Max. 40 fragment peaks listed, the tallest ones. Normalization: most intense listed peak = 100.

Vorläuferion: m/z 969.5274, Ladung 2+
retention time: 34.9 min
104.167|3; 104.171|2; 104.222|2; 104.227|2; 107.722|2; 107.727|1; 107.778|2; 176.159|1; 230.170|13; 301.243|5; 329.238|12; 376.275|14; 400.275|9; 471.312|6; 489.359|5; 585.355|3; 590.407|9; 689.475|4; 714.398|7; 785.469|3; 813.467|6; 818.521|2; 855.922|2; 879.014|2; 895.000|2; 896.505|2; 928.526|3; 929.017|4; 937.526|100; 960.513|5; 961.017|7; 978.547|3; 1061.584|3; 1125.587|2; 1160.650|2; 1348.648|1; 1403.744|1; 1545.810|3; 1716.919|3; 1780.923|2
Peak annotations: y1 at 376.275, y2 at 489.359, y3 at 590.407, y4 at 689.475, y5 at 818.521, y6 at 978.547, y7 at 1125.587, b1 at 329.238, b2 at 400.275, b3 at 471.312, b4 at 585.355, b5 at 714.398, b6 at 813.467, b10 at 1348.648, y7-CH4SO at 1061.584, y8-CH4SO at 1160.650, y10-CH4SO at 1403.744, y12-CH4SO at 1545.810, b7-CH4SO at 896.505, a1 at 301.243, a6 at 785.469, p-CH4SO++ at 937.526, p-NH3++ at 961.017, tag ion at 230.170
Top candidate: (tmt)-VAANEVM(ox)C(cam)EVTLK(tmt) (0.99)
Modified residues: a TMT 6/10/11-plex tag on the N-terminus, oxidation on M7, carbamidomethylation on C8 and a TMT 6/10/11-plex tag on K13 | Monoisotopic mass: 1937.0368 Da | Explained intensity: 86% | Species: Oceanidesulfovibrio marinus

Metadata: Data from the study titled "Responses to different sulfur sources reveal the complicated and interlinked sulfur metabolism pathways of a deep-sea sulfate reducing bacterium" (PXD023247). Sample from Oceanidesulfovibrio marinus. Sample conditions: run type: fraction series; strain: CS1; material: cells. Digested with trypsin. Recorded with HCD fragmentation (instrument: Q Exactive Plus).